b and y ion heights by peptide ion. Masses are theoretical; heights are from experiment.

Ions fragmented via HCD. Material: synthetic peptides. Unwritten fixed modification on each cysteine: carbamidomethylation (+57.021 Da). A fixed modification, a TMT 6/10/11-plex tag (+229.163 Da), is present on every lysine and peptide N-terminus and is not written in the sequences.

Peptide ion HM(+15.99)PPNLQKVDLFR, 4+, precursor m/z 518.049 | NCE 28
1. pk 175.119 4 y1
2. pk 184.118 4 b1²⁺
3. pk 257.636 48 b2²⁺
4. pk 306.162 8 b3²⁺
5. pk 322.187 2 y2
6. pk 367.229 34 b1
7. pk 411.710 14 b5²⁺
8. pk 435.271 8 y3
9. pk 468.252 8 b6²⁺
10. pk 474.276 4 b8³⁺
11. pk 486.959 8 y10³⁺
12. pk 503.816 18 y6²⁺
13. pk 507.299 2 b9³⁺
14. pk 514.265 50 b2
15. pk 519.310 100 y11³⁺
16. pk 545.641 4 b10³⁺
17. pk 550.298 4 y4
18. pk 567.845 24 y7²⁺
19. pk 624.387 20 y8²⁺
20. pk 649.367 4 y5
21. pk 681.409 16 y9²⁺
22. pk 729.935 32 y10²⁺
23. pk 778.462 24 y11²⁺

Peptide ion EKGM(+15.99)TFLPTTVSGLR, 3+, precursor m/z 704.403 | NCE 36
1. pk 175.119 16 y1
2. pk 345.224 2 y3
3. pk 358.739 4 b2²⁺
4. pk 359.213 6 b1
5. pk 387.250 3 b3²⁺
6. pk 415.740 8 y8²⁺
7. pk 432.257 6 y4
8. pk 460.767 5 b4²⁺
9. pk 472.282 2 y9²⁺
10. pk 511.291 12 b5²⁺
11. pk 531.325 6 y5
12. pk 584.825 27 b6²⁺
13. pk 632.373 12 y6
14. pk 641.367 27 b7²⁺
15. pk 733.420 13 y7
16. pk 740.418 2 b9²⁺
17. pk 790.942 2 b10²⁺
18. pk 830.473 100 y8
19. pk 876.998 1 y14²⁺
20. pk 883.992 1 b12²⁺
21. pk 912.503 1 b13²⁺
22. pk 920.528 1 b4
23. pk 943.557 17 y9
24. pk 969.045 1 b14²⁺
25. pk 1021.575 1 b5
26. pk 1090.625 28 y10
27. pk 1168.644 2 b6
28. pk 1191.673 9 y11
29. pk 1281.728 4 b7

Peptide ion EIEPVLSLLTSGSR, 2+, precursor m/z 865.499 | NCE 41
1. pk 175.119 25 y1
2. pk 262.151 3 y2
3. pk 319.172 6 y3
4. pk 359.213 100 b1
5. pk 406.204 10 y4
6. pk 472.297 38 b2
7. pk 507.252 8 y5
8. pk 601.339 64 b3
9. pk 620.336 7 y6
10. pk 698.392 11 b4
11. pk 733.420 6 y7
12. pk 797.461 30 b5
13. pk 820.452 11 y8
14. pk 910.545 11 b6
15. pk 933.536 10 y9
16. pk 997.577 13 b7
17. pk 1032.605 4 y10
18. pk 1110.661 3 b8
19. pk 1129.658 52 y11
20. pk 1223.745 2 b9
21. pk 1258.700 14 y12
22. pk 1371.784 14 y13

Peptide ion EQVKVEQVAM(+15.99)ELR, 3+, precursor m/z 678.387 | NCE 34
1. pk 175.119 43 y1
2. pk 288.203 100 y2
3. pk 359.213 29 b1
4. pk 472.302 29 b4²⁺
5. pk 521.837 29 b5²⁺
6. pk 586.358 57 b6²⁺
7. pk 650.387 71 b7²⁺
8. pk 699.922 57 b8²⁺
9. pk 735.440 57 b9²⁺
10. pk 873.479 29 b11²⁺

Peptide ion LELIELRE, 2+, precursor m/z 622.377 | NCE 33
1. pk 148.060 4 y1
2. pk 304.162 3 y2
3. pk 343.254 18 b1
4. pk 417.246 100 y3
5. pk 472.297 20 b2
6. pk 546.288 4 y4
7. pk 548.850 41 b7²⁺
8. pk 585.381 22 b3
9. pk 659.372 6 y5
10. pk 698.465 26 b4
11. pk 772.456 15 y6
12. pk 827.508 84 b5
13. pk 901.499 17 y7
14. pk 940.592 11 b6

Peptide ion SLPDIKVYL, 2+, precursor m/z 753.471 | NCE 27
1. pk 317.202 31 b1
2. pk 430.286 100 b2
3. pk 556.858 38 b6²⁺
4. pk 595.373 5 y8²⁺
5. pk 606.392 95 b7²⁺
6. pk 642.366 75 b4
7. pk 687.924 93 b8²⁺
8. pk 751.492 11 y4
9. pk 755.450 13 b5
10. pk 864.576 53 y5
11. pk 1076.655 61 y7
12. pk 1189.739 11 y8

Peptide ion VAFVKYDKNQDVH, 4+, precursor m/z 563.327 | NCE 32
1. pk 156.077 53 y1
2. pk 255.145 19 y2
3. pk 329.239 2 b1
4. pk 370.172 1 y3
5. pk 400.276 2 b2
6. pk 485.269 1 y6²⁺
7. pk 502.339 5 b5²⁺
8. pk 547.011 5 b8³⁺
9. pk 583.871 1 b6²⁺
10. pk 585.025 3 b9³⁺
11. pk 627.712 3 b10³⁺
12. pk 641.384 7 b7²⁺
13. pk 666.054 100 b11³⁺
14. pk 699.077 26 b12³⁺

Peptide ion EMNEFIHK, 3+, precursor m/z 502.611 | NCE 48
1. pk 257.171 39 y2²⁺
2. pk 359.213 68 b1
3. pk 376.276 100 y1
4. pk 490.253 50 b2
5. pk 513.335 51 y2
6. pk 604.296 81 b3
7. pk 626.419 5 y3
8. pk 733.339 58 b4
9. pk 880.407 5 b5